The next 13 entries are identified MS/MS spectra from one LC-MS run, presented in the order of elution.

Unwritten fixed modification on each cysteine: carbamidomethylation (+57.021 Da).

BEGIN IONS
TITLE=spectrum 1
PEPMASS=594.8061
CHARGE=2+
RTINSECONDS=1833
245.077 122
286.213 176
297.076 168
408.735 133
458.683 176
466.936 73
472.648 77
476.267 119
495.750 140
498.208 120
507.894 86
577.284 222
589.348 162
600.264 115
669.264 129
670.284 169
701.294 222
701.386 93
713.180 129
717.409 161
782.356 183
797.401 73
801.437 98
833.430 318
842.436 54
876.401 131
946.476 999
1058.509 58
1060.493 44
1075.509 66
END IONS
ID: LENDQIESLK (secure)
Error: -4.8 ppm | Measured neutral mass: 1187.598 Da
Matched peaks: y4 (476.267), y5 (589.348), b5 (600.264), y6 (717.409), y8 (946.476), y9-NH3 (1058.509), y9 (1075.509)

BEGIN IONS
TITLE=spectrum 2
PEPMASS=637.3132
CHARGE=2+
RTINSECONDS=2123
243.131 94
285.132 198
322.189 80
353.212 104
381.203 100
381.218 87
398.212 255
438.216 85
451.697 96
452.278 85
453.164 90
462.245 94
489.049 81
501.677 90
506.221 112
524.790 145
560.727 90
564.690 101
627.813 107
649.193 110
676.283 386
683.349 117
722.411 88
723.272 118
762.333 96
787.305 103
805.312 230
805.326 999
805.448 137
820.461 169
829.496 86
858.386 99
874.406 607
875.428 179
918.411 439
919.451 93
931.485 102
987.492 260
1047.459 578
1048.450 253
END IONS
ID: ILELEEENER (probable)
Error: -6.2 ppm | Measured neutral mass: 1272.612 Da
Matched peaks: y5 (676.283), y6 (805.326), y7 (918.411), y8 (1047.459)

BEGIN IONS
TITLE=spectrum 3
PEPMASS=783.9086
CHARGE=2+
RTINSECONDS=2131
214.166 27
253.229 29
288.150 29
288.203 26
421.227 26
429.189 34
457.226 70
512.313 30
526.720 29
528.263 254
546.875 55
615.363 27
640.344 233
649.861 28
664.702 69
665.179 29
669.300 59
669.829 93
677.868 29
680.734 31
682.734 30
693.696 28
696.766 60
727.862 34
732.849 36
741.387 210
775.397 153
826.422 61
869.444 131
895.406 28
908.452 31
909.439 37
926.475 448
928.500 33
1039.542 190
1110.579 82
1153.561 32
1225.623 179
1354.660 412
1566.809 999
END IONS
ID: LVEDALGQTSHQLR (secure)
Error: -8.6 ppm | Measured neutral mass: 1565.803 Da
Matched peaks: y2 (288.203), b4 (457.226), b5 (528.263), y5 (640.344), y6 (741.387), p-NH3^2+ (775.397), b8 (826.422), y7 (869.444), y8-H2O (908.452), y8-NH3 (909.439), y8 (926.475), y9 (1039.542), y10 (1110.579), y11 (1225.623), y12 (1354.660), p (1566.809)

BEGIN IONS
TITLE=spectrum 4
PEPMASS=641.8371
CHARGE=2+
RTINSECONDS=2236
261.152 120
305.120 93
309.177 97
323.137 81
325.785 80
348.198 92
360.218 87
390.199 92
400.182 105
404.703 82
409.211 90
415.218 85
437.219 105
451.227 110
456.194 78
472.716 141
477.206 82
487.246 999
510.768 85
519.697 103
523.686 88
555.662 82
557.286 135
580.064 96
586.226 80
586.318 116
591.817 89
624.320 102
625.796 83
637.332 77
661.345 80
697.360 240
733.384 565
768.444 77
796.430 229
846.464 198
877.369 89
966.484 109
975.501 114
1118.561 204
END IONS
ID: GIHELFVPENK (secure)
Error: -9.4 ppm | Measured neutral mass: 1281.660 Da
Matched peaks: y2 (261.152), y3 (390.199), y7-NH3^2+ (415.218), b4 (437.219), y4 (487.246), y5 (586.318), b6 (697.360), y6 (733.384), b7 (796.430), y7 (846.464), y8 (975.501), b10-H2O (1118.561)

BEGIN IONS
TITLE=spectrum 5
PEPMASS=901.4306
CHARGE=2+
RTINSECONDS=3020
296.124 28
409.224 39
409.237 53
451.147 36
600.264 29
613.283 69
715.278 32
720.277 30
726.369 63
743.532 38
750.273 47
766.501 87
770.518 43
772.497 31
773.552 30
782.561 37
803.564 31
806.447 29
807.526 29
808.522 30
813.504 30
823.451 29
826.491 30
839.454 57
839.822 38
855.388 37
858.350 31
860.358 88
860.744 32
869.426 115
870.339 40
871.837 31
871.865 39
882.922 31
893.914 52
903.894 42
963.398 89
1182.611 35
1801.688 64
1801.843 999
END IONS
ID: SSEM[+15.9949]GIENVILGM[+15.9949]PHR (probable)
Error: -1.8 ppm | Measured neutral mass: 1800.847 Da
Matched peaks: b4 (451.147), y5 (613.283), y6 (726.369), y7 (839.454), p-CH4SO^2+ (869.426), b9 (963.398), p (1801.843)

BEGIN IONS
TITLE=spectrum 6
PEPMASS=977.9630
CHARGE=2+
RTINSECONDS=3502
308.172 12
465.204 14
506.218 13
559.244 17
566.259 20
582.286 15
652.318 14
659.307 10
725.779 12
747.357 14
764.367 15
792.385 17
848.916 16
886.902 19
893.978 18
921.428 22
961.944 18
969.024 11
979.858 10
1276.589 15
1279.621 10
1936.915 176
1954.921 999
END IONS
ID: EELGHLQNDLTSLENDK (probable)
Error: -8.4 ppm | Measured neutral mass: 1953.911 Da
Matched peaks: b5 (566.259), y14^2+ (792.385), y15^2+ (848.916), b8 (921.428), y11 (1276.589), p (1954.921)

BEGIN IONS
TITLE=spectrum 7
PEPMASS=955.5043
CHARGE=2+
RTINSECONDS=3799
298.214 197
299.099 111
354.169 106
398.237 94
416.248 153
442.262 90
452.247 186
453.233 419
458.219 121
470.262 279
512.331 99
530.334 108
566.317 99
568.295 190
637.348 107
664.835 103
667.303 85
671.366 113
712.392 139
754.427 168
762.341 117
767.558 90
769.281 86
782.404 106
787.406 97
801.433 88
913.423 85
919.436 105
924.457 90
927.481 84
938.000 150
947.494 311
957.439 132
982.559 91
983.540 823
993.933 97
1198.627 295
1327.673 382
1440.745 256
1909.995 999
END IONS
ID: QELVIESQPVEELPATK (probable)
Error: -5.4 ppm | Measured neutral mass: 1908.994 Da
Matched peaks: b3-NH3 (354.169), y4-H2O (398.237), y4 (416.248), a4 (442.262), b4-H2O (452.247), b4-NH3 (453.233), b4 (470.262), b5-NH3 (566.317), internal PVEEL (568.295), b6 (712.392), b7-NH3 (782.404), y7 (787.406), b8 (927.481), y9 (983.540), y11 (1198.627), y12 (1327.673), y13 (1440.745)

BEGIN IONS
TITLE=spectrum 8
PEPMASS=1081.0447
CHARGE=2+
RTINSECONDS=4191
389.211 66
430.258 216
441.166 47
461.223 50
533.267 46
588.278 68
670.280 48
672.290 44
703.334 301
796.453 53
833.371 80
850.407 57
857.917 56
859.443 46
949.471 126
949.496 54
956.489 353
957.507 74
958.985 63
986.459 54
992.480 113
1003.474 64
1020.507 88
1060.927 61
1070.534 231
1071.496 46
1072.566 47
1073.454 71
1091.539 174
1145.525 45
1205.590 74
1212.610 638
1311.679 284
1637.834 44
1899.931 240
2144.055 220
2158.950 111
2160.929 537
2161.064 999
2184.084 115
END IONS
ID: FIQENAFVAANPNDSLPSVK (probable)
Error: -4.8 ppm | Measured neutral mass: 2160.075 Da
Matched peaks: b3 (389.211), y4 (430.258), internal NPND (441.166), b6 (703.334), b7-NH3 (833.371), b7 (850.407), y8 (859.443), b8 (949.471), y9 (956.489), b9-NH3 (1003.474), b9 (1020.507), y10 (1070.534), b10 (1091.539), b11 (1205.590), y12 (1212.610), y13 (1311.679), p (2161.064)

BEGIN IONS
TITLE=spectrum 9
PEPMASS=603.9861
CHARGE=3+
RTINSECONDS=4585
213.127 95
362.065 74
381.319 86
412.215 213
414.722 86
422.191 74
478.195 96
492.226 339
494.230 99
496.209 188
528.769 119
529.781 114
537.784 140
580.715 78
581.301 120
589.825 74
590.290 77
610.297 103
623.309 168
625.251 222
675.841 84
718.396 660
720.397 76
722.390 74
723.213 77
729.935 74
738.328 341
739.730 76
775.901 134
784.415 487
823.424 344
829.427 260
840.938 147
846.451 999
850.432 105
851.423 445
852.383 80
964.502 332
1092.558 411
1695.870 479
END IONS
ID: LEAAHTDLLQLLESEK (probable)
Error: -8.6 ppm | Measured neutral mass: 1808.936 Da
Matched peaks: y7-H2O^2+ (414.722), y4 (492.226), b10-H2O^2+ (537.784), b6 (623.309), y6 (718.396), b7 (738.328), y14-NH3^2+ (775.901), y14^2+ (784.415), b15-H2O^2+ (823.424), y7-NH3 (829.427), y7 (846.451), b8 (851.423), b9 (964.502), b10 (1092.558)

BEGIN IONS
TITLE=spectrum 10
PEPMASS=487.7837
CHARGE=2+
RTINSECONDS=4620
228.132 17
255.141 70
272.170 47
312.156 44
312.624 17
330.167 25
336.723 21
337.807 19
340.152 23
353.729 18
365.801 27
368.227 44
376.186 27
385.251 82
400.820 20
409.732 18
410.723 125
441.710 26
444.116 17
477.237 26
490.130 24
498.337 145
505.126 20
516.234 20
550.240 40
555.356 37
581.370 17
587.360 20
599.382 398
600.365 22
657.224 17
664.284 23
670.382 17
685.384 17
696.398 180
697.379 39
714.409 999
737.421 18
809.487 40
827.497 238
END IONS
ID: VEFTIPLR (probable) / VEFTILPR (outside chance)
Two adjacent residues could be the other way round.
Error: -7.0 ppm | Measured neutral mass: 973.553 Da
Matched peaks, assuming the first: y3-NH3 (368.227), b3 (376.186), y3 (385.251), b4 (477.237), y4 (498.337), y5-H2O (581.370), y5 (599.382)

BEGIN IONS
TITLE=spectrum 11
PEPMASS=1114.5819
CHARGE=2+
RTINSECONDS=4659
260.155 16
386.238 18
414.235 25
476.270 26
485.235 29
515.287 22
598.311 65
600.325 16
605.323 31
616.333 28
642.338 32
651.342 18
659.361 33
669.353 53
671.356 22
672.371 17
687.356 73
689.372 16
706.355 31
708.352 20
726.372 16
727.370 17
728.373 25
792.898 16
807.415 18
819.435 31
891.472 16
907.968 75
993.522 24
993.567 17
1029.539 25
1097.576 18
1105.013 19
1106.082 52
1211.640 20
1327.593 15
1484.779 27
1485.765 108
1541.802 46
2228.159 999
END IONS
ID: TAAGLTTAGPQQIQALTEEVTK (probable)
Error: -9.1 ppm | Measured neutral mass: 2227.149 Da
Matched peaks: a5 (386.238), b5 (414.235), y4 (476.270), b6 (515.287), b7-H2O (598.311), y5 (605.323), b7 (616.333), b8-H2O (669.353), b8 (687.356), y6 (706.355), b9-H2O (726.372), y7 (819.435), y17^2+ (907.968), b12 (1097.576), p-NH3^2+ (1106.082), y13 (1484.779), y14 (1541.802), p (2228.159)

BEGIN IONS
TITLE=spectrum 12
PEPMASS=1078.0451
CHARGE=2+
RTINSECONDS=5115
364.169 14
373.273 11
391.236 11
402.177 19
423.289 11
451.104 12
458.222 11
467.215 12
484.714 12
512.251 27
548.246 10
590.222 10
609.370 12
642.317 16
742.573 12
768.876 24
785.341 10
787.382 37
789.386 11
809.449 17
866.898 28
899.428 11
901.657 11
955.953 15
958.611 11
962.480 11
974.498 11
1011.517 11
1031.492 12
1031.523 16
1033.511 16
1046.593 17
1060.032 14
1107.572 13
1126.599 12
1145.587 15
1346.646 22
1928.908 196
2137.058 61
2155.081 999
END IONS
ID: LIPVWEASDLPFPSHYQR (probable)
Error: -6.6 ppm | Measured neutral mass: 2154.076 Da
Matched peaks: b4 (423.289), b5 (609.370), y6 (787.382), b7 (809.449), y14^2+ (866.898), y16-H2O^2+ (955.953), b9 (1011.517), y8 (1031.492), y9-H2O (1126.599), y11 (1346.646), y16 (1928.908), p (2155.081)

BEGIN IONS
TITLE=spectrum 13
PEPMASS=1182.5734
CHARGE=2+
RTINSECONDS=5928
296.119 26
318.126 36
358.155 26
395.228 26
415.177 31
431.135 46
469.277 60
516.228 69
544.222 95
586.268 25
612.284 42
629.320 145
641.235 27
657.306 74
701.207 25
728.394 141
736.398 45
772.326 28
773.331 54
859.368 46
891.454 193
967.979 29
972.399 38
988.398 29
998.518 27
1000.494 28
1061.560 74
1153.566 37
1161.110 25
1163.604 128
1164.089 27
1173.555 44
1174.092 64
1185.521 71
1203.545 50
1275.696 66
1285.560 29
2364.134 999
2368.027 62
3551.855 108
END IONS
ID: GEDLELDSETITGLYVSFFTK (secure)
Error: -4.1 ppm | Measured neutral mass: 2363.132 Da
Matched peaks: internal SET (318.126), y3 (395.228), b4 (415.177), a5 (516.228), b5 (544.222), y5 (629.320), b6 (657.306), y6 (728.394), b7 (772.326), b8 (859.368), y7 (891.454), b9 (988.398), y9 (1061.560), p-H2O^2+ (1173.555), y11 (1275.696), b12-H2O (1285.560), p (2364.134)

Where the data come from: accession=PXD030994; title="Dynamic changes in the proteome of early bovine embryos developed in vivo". Taxonomy: Bos taurus. The study follows proteome changes across preimplantation development of bovine embryos produced in vivo in superovulated, inseminated donor cows. Pools of embryos at successive stages (8-12 cell, morula, compact morula, blastocyst in these runs) were compared by label-free spectral counting, with pairwise comparisons between consecutive stages. Embryo pools lysed, reduced, alkylated and Trypsin/LysC digested with PreOmics iST kit; one embryo-equivalent (~300 ng) on Aurora C18 nanoLC column, 120 min gradient, timsTOF Pro DDA-PASEF; spectral counting quantification. Digest: trypsin. The data come from timsTOF Pro.